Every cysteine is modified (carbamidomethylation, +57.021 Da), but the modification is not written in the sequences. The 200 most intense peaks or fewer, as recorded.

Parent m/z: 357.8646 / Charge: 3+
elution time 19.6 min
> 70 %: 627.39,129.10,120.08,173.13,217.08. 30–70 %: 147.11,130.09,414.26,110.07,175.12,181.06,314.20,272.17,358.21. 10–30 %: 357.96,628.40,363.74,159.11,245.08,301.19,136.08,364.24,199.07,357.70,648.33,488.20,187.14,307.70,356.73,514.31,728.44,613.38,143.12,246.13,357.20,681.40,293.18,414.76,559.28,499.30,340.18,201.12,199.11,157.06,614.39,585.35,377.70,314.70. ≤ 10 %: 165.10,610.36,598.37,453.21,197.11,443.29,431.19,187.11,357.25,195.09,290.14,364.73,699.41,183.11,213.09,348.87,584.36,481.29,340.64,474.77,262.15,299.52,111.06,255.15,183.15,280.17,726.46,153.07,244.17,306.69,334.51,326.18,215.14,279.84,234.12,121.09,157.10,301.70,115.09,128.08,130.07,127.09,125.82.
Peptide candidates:
- DETVGRLPGK 0.99
PTMs: none
Precursor mass error: -0.0 ppm
Bond coverage: 5 of 9
Stretches of unproven order: D1-E2, G5-L7, P8-G9
Identified fragments: 147.11 y1, 301.19 y3, 627.39 y6, 314.20 y6²⁺, 726.46 y7, 363.74 y7²⁺, 414.26 y8²⁺, 245.08 b2, 129.10 y1-H2O, 130.09 y1-NH3, 187.11 y2-NH3, 610.36 y6-NH3, 217.08 a2, 314.70 y6²⁺ iso1, 364.24 y7²⁺ iso1, 414.76 y8²⁺ iso1, 628.40 y6 iso1

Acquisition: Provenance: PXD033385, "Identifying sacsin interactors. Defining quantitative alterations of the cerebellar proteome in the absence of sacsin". Organisms in this study: Homo sapiens and Mus musculus. Experimental condition: strain: C57BL/6; material: cerebellum; genotype: Sacs knockout; extract: whole tissue lysate (8 M urea); method: Orbitrap Exploris 480. Cleavage enzyme: trypsin. Frag. method: HCD.